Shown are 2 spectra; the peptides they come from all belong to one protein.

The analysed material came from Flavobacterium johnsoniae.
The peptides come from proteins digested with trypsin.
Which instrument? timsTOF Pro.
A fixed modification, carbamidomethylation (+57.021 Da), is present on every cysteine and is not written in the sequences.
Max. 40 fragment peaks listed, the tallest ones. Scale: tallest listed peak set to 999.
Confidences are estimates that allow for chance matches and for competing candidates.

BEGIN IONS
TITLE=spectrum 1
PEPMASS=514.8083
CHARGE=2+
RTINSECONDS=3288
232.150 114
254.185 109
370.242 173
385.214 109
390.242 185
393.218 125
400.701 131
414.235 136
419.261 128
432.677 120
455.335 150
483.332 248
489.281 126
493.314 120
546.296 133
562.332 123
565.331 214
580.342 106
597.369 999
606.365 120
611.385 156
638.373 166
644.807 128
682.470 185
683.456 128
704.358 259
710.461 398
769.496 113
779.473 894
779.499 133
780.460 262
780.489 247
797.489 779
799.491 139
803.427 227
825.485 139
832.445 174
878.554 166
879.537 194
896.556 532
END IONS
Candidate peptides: {"KIGALNLSVN": "99%"}
Peaks accounted for:
- b_4, 370.24
- b_8-H2O 2+, 390.24
- y_4-H2O, 414.24
- a_5, 455.34
- b_5, 483.33
- y_5, 546.30
- b_6-NH3, 580.34
- b_6, 597.37
- b_7, 710.46
- a_8, 769.50
- b_8-H2O, 779.47
- b_8-NH3, 780.46
- b_8, 797.49
- b_9-H2O, 878.55
- b_9-NH3, 879.54
- b_9, 896.56

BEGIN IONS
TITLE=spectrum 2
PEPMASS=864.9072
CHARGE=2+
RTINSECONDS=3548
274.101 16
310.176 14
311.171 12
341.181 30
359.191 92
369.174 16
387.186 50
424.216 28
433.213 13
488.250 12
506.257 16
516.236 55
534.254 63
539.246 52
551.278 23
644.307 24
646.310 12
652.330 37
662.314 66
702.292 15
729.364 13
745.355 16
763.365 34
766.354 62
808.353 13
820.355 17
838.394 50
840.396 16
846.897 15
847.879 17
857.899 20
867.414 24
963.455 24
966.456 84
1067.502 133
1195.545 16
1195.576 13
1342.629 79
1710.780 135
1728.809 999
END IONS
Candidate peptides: {"TN[Deamidated]GIFQTQADIDNYK": "95%"}
Peaks accounted for:
- b_3, 274.10
- y_2, 310.18
- a_4, 359.19
- b_4-H2O, 369.17
- b_4, 387.19
- y_3, 424.22
- a_5, 506.26
- b_5-H2O, 516.24
- b_5, 534.25
- y_4, 539.25
- b_6-H2O, 644.31
- y_5, 652.33
- b_6, 662.31
- b_7-H2O, 745.36
- b_7, 763.37
- y_7, 838.39
- y_8, 966.46
- y_9, 1067.50
- y_10, 1195.55
- y_11, 1342.63
- parent, 1728.81

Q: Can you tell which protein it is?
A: TonB-linked outer membrane protein, SusC/RagA family (SAMN05444388_101374, A0A1M5GE35).

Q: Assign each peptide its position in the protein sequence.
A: KIGALNLSVN (771-780), TNGIFQTQADIDNYK (830-844).

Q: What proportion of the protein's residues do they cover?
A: Sequence coverage is 2% (25 of 1049 residues).